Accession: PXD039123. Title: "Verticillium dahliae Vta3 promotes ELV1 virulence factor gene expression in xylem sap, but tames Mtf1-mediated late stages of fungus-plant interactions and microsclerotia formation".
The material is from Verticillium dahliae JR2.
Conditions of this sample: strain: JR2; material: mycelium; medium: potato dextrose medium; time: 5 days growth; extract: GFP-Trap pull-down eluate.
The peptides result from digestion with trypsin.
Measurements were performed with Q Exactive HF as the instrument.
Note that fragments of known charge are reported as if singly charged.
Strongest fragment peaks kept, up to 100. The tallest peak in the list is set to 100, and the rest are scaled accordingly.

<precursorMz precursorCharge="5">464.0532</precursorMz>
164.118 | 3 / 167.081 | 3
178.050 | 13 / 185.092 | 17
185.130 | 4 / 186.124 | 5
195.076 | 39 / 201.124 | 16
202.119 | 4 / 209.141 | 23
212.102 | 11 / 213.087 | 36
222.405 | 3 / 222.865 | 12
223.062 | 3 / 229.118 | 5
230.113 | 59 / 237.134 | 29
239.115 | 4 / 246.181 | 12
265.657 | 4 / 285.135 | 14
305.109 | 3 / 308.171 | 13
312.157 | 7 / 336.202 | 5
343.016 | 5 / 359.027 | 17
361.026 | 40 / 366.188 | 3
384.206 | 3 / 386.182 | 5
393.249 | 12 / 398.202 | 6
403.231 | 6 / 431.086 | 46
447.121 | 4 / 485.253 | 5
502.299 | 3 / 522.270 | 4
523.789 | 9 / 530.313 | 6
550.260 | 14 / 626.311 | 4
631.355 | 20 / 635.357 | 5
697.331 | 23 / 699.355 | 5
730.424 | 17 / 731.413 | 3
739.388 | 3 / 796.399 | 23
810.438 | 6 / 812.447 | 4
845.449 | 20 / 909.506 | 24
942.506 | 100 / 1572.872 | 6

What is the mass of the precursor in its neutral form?
2315.230 Da; that is (m/z − 1.00728) times 5.

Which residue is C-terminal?
Lysine, K.

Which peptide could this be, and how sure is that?
TQPDGKIDIAVHVPDVTHFVK, 99%

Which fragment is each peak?
- 246.181: y2
- 393.249: y3
- 530.313: y4
- 265.657: y4^2+
- 631.355: y5
- 730.424: y6
- 845.449: y7
- 942.506: y8
- 731.413: y13^2+
- 230.113: b2
- 212.102: b2-H2O
- 213.087: b2-NH3
- 202.119: a2
- 185.130: internal IA
- 186.124: internal GK
- 201.124: internal VT
- 209.141: internal VH-CO
- 229.118: internal ID
- 237.134: internal VH
- 239.115: internal TH
- 285.135: internal HF
- 308.171: internal AVH
- 312.157: internal VPD
- 336.202: internal VHV
- 386.182: internal THF
- 398.202: internal PDGK
- 485.253: internal VTHF
- 550.260: internal PDVTH
- 626.311: internal PDGKID
- 697.331: internal PDVTHF